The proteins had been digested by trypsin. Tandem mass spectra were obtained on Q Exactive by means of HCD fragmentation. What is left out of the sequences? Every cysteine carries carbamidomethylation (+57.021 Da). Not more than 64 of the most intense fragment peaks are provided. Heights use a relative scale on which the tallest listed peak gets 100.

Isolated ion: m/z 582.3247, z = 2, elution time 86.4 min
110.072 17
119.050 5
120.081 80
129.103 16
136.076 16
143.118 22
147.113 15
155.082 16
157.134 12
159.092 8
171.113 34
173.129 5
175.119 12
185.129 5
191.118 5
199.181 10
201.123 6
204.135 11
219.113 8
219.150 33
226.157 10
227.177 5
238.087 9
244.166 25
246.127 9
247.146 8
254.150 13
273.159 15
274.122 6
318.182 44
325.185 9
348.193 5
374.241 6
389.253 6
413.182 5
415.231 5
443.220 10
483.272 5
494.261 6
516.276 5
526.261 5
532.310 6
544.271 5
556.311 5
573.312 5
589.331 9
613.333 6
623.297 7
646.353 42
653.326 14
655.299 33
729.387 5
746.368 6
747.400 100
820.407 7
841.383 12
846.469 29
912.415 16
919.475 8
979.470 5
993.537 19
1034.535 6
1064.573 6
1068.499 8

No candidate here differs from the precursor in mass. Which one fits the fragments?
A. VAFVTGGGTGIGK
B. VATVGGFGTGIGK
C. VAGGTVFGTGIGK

A.

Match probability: 99%
Peak identities: 147.11 is y1, 204.14 is y2, 374.24 is y4, 532.31 is y6, 589.33 is y7, 646.35 is y8, 747.40 is y9, 846.47 is y10, 993.54 is y11, 1064.57 is y12, 171.11 is b2, 318.18 is b3, 129.10 is y1-H2O, 729.39 is y9-H2O, 143.12 is a2, 173.13 is internal-VT-CO, 191.12 is internal-AF-CO, 201.12 is internal-VT, 219.11 is internal-AF, 219.15 is internal-FV-CO, 247.15 is internal-FV, 348.19 is internal-FVT, 120.08 is immonium F